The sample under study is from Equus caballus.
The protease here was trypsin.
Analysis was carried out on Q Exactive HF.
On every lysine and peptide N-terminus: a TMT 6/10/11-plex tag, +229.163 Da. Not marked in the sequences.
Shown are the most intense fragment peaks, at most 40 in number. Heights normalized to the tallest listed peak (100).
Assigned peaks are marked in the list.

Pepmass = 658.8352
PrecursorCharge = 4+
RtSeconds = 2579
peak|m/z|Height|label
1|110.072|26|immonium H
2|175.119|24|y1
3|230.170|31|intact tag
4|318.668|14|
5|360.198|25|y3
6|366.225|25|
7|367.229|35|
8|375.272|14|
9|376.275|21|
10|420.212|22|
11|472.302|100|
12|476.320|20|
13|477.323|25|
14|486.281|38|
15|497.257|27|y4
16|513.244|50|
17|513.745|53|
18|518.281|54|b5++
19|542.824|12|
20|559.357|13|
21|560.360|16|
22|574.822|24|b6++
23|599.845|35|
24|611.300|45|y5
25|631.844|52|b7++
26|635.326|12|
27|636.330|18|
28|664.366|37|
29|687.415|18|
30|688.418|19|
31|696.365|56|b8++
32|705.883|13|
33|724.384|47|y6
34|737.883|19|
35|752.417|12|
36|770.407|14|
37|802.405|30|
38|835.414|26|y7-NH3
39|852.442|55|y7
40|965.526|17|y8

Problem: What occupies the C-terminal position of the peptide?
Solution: Arginine, written R.

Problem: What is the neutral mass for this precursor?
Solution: Multiplying (m/z − 1.00728) by 4 gives a neutral mass of 2631.312 Da.

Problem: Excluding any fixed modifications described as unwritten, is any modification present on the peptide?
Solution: Yes, list oxidation on M2 and oxidation on M9.

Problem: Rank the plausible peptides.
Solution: KM(ox)EGDLNEM(ox)EIQLNHANR (0.99)

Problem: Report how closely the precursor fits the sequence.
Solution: The computed m/z is 658.8360; the error is therefore -1.3 ppm.

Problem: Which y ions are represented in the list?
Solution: y1, y3, y4, y5, y6, y7 and y8.

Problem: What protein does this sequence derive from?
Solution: Myosin-2 (MYH2, Q8MJV1), residues 1619 to 1636; number of other genes with the same peptide: 1.

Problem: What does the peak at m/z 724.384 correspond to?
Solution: The ion at m/z 724.384 is y6, corresponding to the last 6 residues (LNHANR), charge 1+.